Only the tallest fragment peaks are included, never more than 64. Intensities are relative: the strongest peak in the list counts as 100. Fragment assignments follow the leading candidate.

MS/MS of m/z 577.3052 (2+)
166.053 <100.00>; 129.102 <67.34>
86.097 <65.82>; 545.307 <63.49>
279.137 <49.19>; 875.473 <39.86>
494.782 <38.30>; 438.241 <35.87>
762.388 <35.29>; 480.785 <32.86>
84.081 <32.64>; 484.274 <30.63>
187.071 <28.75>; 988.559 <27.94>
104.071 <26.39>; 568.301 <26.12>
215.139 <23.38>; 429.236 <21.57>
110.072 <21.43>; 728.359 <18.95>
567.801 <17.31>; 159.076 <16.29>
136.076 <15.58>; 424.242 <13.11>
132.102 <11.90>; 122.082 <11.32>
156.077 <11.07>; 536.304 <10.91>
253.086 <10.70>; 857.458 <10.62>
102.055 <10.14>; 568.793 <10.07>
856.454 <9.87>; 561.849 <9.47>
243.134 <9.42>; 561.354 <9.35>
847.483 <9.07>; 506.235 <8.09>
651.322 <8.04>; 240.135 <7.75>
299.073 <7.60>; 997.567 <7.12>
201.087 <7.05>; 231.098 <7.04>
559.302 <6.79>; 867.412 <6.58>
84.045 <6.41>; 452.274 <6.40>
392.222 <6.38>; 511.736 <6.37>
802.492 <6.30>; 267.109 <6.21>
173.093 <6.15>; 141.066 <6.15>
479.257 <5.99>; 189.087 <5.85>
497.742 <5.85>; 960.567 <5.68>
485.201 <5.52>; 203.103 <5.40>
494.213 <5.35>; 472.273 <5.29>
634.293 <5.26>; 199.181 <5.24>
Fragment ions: 166.053 is y1 | 279.137 is y2 | 392.222 is y3 | 484.274 is y7 2+ | 187.071 is b2 | 506.235 is b4 | 634.293 is b5 | 762.388 is b6 | 875.473 is b7 | 438.241 is b7 2+ | 988.559 is b8 | 494.782 is b8 2+ | 215.139 is y2-CH4SO | 452.274 is y7-CH4SO 2+ | 857.458 is b7-H2O | 429.236 is b7-H2O 2+ | 159.076 is a2 | 847.483 is a7 | 960.567 is a8 | 545.307 is precursor-CH4SO 2+ | 568.301 is precursor-H2O 2+ | 568.793 is precursor-NH3 2+ | 84.045 is E-H2O immonium | 84.081 is K-NH3 immonium | 86.097 is L/I immonium | 102.055 is E immonium | 136.076 is Y immonium
Best match: GEYRQKLLM(ox)
Certainty: 0.99
Modifications: oxidation on M9 | Formula: C50H84N14O15S | Error: -0.2 ppm | Bonds covered: 6 of 8 | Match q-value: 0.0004 | Source protein: Vam6/Vps39-like protein (VPS39, Q96JC1) | Protein's organism: Homo sapiens | Residues whose order the peaks leave open: G1-E2, Y3-R4

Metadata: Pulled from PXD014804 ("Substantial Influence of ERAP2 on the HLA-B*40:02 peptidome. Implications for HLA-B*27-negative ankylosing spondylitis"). Species sampled: Homo sapiens. Conditions of this sample: strain: HMy2.C1R transfected with HLA-B*40:02; material: B lymphoblastoid cells; extract: HLA class I-bound peptides (W6/32 immunoaffinity, acid elution). The peptides went into the measurement without being digested by a protease. The instrument in this experiment was Q Exactive; ions were fragmented by HCD.